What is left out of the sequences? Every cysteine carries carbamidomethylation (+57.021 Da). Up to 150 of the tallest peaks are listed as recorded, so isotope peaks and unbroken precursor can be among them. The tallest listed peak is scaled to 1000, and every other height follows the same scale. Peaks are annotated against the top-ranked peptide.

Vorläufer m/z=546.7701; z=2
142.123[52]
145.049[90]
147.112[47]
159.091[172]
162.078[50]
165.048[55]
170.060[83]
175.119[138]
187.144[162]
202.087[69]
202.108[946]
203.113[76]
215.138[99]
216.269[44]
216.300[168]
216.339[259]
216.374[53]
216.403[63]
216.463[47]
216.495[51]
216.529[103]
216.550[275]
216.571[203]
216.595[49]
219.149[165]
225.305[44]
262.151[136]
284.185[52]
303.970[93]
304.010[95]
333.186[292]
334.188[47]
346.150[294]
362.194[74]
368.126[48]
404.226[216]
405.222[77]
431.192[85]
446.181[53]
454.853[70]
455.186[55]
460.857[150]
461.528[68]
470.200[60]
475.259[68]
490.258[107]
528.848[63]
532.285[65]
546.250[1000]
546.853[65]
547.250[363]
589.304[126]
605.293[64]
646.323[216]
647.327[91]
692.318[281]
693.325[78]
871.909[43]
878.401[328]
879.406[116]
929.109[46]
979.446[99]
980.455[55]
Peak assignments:
159.091,imm. W
175.119,y1
187.144,a2
215.138,b2
262.151,y2
431.192,y7-NH3++
490.258,y4
605.293,y5
692.318,y6
693.325,y6 13C
878.401,y7
879.406,y7 13C
979.446,y8
980.455,y8 13C
Best candidate: ITWSDVESR (0.99)
Monoisotopic mass: 1091.5247 Da
Error: +0.8 ppm
Intensity explained: 22%
Bonds covered: 7 of 8
Protein match: Epimerase family protein SDR39U1 (sdr39u1, Q08C46)
Protein positions: 39-47
Observed mass: 1091.526 Da
Order taken from the database: V6-E7

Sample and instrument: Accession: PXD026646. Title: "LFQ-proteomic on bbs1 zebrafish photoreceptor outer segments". This one is from Danio rerio. Experimental condition: material: photoreceptor outer segments (retina); genotype: wild type sibling; time: adult, 5 months; extract: sucrose gradient enriched outer segments. enzyme=trypsin. Measured on Q Exactive HF (HCD).